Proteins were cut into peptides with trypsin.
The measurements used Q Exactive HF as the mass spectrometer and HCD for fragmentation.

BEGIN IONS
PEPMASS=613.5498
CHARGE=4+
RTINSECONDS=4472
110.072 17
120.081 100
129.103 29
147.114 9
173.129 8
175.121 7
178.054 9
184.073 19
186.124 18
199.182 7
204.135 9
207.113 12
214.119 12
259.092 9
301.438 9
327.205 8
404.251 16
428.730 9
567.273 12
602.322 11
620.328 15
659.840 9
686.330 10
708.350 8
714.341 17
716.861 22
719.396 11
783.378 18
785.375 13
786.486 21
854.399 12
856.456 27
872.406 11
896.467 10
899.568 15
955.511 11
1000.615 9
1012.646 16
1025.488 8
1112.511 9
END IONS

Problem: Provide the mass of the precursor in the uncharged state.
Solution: The neutral mass is 2450.170 Da, from (m/z − 1.00728) × 4.

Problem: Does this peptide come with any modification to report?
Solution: Yes, the following: carbamidomethylation on C3.

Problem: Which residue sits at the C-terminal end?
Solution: Lysine, symbol K.

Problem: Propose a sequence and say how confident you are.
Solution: GVC(+57.02)HIFASFNDTFVHVTDLSGK
Confidence: 0.99

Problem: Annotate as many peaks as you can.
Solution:
  120.081 imm(F)
  129.103 a2
  856.456 y8
  716.861 y13^2
  186.124 y2-18
  714.341 b6
  110.072 imm(H)
  404.251 y4
  620.328 y6
  785.375 b7
  854.399 b8-18
  567.273 b5
  872.406 b8
  602.322 y11^2
  719.396 y7
  659.840 y12^2
  428.730 y8^2
  204.135 y2
  147.114 y1
  708.350 y13-17^2

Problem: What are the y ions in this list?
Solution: y1, y2, y4, y6, y7, y8, y11, y12 and y13.

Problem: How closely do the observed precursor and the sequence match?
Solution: Since the calculated m/z is 613.5495, the error works out to +0.5 ppm.

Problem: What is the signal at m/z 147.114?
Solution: m/z: 147.114 | Ion: y1 | Description: the last residue (K), charge 1+